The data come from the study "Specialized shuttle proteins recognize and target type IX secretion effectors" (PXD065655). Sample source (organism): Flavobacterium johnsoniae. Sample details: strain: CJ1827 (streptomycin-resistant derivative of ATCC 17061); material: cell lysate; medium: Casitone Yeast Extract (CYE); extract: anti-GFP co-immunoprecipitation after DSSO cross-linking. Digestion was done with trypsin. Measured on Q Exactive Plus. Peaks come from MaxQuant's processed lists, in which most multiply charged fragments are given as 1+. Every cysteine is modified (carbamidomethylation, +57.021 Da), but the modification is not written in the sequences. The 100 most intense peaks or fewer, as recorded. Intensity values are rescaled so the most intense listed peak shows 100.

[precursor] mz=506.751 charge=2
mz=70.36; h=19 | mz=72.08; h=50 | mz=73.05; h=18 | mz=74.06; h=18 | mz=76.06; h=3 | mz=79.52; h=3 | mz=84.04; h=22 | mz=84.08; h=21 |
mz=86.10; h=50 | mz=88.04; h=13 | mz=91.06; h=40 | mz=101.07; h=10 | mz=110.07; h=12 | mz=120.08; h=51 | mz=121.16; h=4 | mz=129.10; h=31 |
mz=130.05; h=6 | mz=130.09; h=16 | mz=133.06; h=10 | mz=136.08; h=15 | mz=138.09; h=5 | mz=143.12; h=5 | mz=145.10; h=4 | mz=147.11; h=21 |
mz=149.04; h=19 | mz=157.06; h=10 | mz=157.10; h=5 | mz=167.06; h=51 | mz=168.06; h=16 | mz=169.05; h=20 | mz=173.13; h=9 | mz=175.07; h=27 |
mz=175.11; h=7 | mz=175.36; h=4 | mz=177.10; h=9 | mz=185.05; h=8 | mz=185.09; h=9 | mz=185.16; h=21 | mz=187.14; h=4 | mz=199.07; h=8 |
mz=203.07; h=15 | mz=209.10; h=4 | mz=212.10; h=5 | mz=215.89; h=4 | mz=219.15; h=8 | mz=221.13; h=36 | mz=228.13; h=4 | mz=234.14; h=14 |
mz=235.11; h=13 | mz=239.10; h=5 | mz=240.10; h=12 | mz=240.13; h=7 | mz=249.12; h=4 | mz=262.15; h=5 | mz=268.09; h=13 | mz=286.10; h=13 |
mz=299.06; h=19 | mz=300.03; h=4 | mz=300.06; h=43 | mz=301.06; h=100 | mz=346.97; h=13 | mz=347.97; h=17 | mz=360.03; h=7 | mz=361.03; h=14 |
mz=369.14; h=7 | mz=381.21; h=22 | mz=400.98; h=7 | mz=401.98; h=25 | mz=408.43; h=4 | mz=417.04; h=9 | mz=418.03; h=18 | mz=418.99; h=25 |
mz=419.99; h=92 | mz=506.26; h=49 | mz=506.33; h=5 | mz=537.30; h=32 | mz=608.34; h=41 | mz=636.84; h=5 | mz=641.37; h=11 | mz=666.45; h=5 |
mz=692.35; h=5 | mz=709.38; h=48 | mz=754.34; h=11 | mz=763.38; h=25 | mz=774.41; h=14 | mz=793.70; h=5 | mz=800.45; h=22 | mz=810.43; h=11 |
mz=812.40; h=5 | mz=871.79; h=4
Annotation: 147.11 is y1, 234.14 is y2, 381.21 is y3, 537.30 is y5, 608.34 is y6, 709.38 is y7, 810.43 is y8, 203.07 is b2, 129.10 is y1-H2O, 130.09 is y1-NH3, 185.05 is b2-H2O, 286.10 is b3-H2O, 88.04 is a1, 175.07 is a2, 228.13 is internal-AGV, 72.08 is imm V, 74.06 is imm T, 84.08 is imm K-NH3, 120.08 is imm F
Putative peptide: DSTTAGVFSK
How sure: near certain
Also possible: none
Mods: none | Chemical formula: C43H69N11O17 | Theoretical neutral mass: 1011.4873 Da | Share of listed intensity explained: 29% | Bond coverage: 7 of 9 | Precursor neutral mass: 1011.487 Da | Residues whose order the peaks leave open: D1-S2, G6-V7